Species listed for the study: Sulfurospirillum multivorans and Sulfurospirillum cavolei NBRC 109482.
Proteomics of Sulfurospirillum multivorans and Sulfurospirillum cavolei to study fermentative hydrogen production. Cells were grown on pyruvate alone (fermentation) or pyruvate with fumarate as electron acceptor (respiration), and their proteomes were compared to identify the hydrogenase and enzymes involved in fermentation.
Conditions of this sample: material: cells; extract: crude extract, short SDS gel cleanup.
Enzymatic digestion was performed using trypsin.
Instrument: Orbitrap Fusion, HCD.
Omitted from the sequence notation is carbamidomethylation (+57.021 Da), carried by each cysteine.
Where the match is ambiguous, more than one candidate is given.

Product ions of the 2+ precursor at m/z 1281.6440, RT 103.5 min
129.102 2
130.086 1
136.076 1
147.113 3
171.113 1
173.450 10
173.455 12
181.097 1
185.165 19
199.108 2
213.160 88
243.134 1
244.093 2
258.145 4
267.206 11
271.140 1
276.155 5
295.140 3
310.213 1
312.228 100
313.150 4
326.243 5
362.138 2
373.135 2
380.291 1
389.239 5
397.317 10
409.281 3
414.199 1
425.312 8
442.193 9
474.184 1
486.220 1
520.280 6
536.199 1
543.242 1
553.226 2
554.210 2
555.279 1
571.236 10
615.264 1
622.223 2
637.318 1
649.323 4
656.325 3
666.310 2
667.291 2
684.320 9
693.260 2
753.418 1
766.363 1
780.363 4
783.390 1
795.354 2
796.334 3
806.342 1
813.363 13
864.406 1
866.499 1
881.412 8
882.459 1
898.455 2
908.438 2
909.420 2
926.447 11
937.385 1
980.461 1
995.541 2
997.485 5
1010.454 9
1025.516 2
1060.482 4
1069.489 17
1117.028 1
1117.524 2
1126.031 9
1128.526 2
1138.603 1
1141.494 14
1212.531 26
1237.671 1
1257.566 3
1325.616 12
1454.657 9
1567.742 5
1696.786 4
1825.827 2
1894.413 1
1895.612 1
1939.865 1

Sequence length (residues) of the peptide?
Residues: 22.

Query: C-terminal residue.
Lysine, written K.

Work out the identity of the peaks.
147.113 [y1+], 276.155 [y2+], 389.239 [y3+], 520.280 [y4+], 649.323 [y5+], 780.363 [y6+], 881.412 [y7+], 1010.454 [y8+], 1141.494 [y9+], 1212.531 [y10+], 1325.616 [y11+], 1454.657 [y12+], 1567.742 [y13+], 1696.786 [y14+], 1825.827 [y15+], 1939.865 [y16+], 1069.489 [y18++], 1126.031 [y19++], 213.160 [b2+], 312.228 [b3+], 425.312 [b4+], 866.499 [b8+], 995.541 [b9+], 1237.671 [b11+], 129.102 [y1-H2O+], 130.086 [y1-NH3+], 258.145 [y2-H2O+], 1060.482 [y18-H2O++], 1117.028 [y19-H2O++], 1117.524 [y19-NH3++], 185.165 [a2+], 397.317 [a4+], 171.113 [int(PT-CO)], 181.097 [int(PT-H2O)], 199.108 [int(PT)], 243.134 [int(EL)], 244.093 [int(NE)], 295.140 [int(PTN-H2O)], 310.213 [int(VIP)], 313.150 [int(PTN)], 326.243 [int(LVI)], 362.138 [int(MET)], 373.135 [int(NEE)], 442.193 [int(PTNE)], 474.184 [int(TNEE)], 486.220 [int(NEEL)], 571.236 [int(PTNEE)], 684.320 [int(PTNEEL)]

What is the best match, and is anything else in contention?
#1 VLVIPTNEELEIAMETMEMIEK - confident, 99%

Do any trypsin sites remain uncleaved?
Missed cleavages: none.

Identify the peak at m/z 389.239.
That peak, m/z 389.239, is y3+: the last 3 residues (IEK), charge 1+.

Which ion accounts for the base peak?
What appears at m/z 312.228 is b3+, namely the first 3 residues (VLV), charge 1+.